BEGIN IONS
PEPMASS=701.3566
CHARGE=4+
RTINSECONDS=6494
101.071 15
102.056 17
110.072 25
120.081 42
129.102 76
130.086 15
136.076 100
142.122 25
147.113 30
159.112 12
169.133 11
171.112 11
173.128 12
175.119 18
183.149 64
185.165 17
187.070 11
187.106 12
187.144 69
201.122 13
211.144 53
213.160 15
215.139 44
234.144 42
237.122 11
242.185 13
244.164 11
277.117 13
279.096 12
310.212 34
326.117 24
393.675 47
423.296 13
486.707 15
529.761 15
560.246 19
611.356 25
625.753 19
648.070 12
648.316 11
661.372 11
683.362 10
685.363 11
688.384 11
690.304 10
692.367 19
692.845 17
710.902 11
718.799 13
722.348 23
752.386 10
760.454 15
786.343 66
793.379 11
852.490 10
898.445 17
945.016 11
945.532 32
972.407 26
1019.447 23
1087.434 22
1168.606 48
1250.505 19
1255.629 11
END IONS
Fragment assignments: 102.056: imm. E, 110.072: imm. H, 120.081: imm. F, 129.102: y1-H2O, 130.086: y1-NH3, 136.076: imm. Y, 147.113: y1, 159.112: int. SV-CO, 183.149: int. PL-CO, 185.165: int. LV-CO, 187.070: int. GE, 187.106: int. SV, 187.144: a2, 211.144: int. PL, 213.160: int. LV, 215.139: b2, 242.185: int. LK, 279.096: int. YN(deam), 310.212: int. PLV, 393.675: y6(2+), 423.296: int. PLVL, 486.707: y8(2+), 560.246: y4, 625.753: y10(2+), 718.799: y12(2+), 722.348: y6-CH4SO, 786.343: y6, 793.379: y21(3+), 972.407: y8, 1019.447: y18(2+), 1087.434: y9, 1250.505: y10, 1255.629: b23-NH3(2+)
Proposed sequence: LTPLVLKPFGNSVSVYN(deam)GEPEHM(ox)EK
Probability correct: 85%
Modifications: deamidation on N17 and oxidation on M23; Elemental formula: C126H196N30O40S; Monoisotopic mass: 2801.3946 Da; Precursor error: +1.0 ppm; Backbone bonds with an ion: 10 of 24; Precursor neutral mass: 2801.397 Da

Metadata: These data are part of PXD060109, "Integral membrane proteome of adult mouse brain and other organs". Organism: Mus musculus. Experimental condition: genotype: wild type; material: spleen; extract: integral membrane fraction (carbonate-extracted); time: adult. Proteolysis: trypsin.